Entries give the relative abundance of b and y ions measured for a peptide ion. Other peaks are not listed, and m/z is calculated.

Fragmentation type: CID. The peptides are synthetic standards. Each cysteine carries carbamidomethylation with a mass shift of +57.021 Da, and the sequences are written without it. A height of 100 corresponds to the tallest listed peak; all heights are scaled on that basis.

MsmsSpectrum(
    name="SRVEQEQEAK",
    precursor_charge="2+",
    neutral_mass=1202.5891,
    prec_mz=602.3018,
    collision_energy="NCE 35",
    mz_array=np.array([218.15, 244.14, 343.21, 347.19, 365.18, 429.21, 472.25, 475.25, 480.74, 493.73, 529.25, 558.79, 729.35, 732.35, 857.41, 861.39, 960.46, 986.45, 1057.49]),
    intensity_array=np.array([24, 6, 4, 5, 4, 7, 32, 14, 1, 16, 2, 3, 40, 12, 28, 6, 13, 100, 53]),
    label=["y2", "b2", "b3", "y3", "b6 2+", "b7 2+", "b4", "y4", "y8 2+", "b8 2+", "b9 2+", "y9 2+", "b6", "y6", "b7", "y7", "y8", "b8", "b9"]
)

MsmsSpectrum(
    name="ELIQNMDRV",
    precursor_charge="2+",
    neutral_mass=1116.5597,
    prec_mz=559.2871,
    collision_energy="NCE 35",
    mz_array=np.array([243.13, 274.19, 356.22, 381.68, 389.21, 438.22, 484.28, 494.77, 500.75, 520.25, 634.30, 729.36, 762.36, 844.39, 875.44]),
    intensity_array=np.array([17, 12, 8, 19, 33, 31, 8, 4, 100, 23, 56, 4, 48, 4, 15]),
    label=["b2", "y2", "b3", "y6 2+", "y3", "y7 2+", "b4", "y8 2+", "b8 2+", "y4", "y5", "b6", "y6", "b7", "y7"]
)

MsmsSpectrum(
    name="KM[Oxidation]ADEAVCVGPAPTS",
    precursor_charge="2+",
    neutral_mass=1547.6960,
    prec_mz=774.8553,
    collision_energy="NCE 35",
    mz_array=np.array([304.15, 375.19, 462.20, 472.24, 529.26, 539.24, 591.24, 623.28, 628.33, 662.28, 671.81, 722.33, 761.35, 788.36, 887.43, 921.38, 958.47, 1020.45, 1077.47, 1087.51, 1174.52, 1202.54, 1245.56, 1273.57]),
    intensity_array=np.array([57, 3, 3, 13, 78, 1, 8, 5, 20, 13, 2, 47, 69, 49, 12, 18, 8, 100, 18, 3, 2, 1, 87, 2]),
    label=["y3", "y4", "b4", "y5", "y6", "b10 2+", "b5", "b12 2+", "y7", "b6", "b13 2+", "b14 2+", "b7", "y8", "y9", "b8", "y10", "b9", "b10", "y11", "b11", "y12", "b12", "y13"]
)

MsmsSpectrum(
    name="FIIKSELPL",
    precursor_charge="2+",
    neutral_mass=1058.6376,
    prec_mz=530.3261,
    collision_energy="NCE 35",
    mz_array=np.array([229.15, 261.16, 342.24, 374.24, 456.79, 464.78, 502.34, 558.31, 686.41, 718.41, 799.49, 831.50]),
    intensity_array=np.array([67, 24, 6, 4, 1, 26, 4, 2, 10, 7, 68, 100]),
    label=["y2", "b2", "y3", "b3", "y8 2+", "b8 2+", "b4", "y5", "y6", "b6", "y7", "b7"]
)

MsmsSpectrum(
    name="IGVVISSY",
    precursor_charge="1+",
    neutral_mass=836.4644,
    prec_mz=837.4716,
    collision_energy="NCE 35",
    mz_array=np.array([269.11, 270.18, 356.15, 369.25, 469.23, 482.33, 568.30, 569.37, 656.40, 667.37, 724.39]),
    intensity_array=np.array([8, 15, 6, 81, 29, 100, 16, 27, 60, 5, 5]),
    label=["y2", "b3", "y3", "b4", "y4", "b5", "y5", "b6", "b7", "y6", "y7"]
)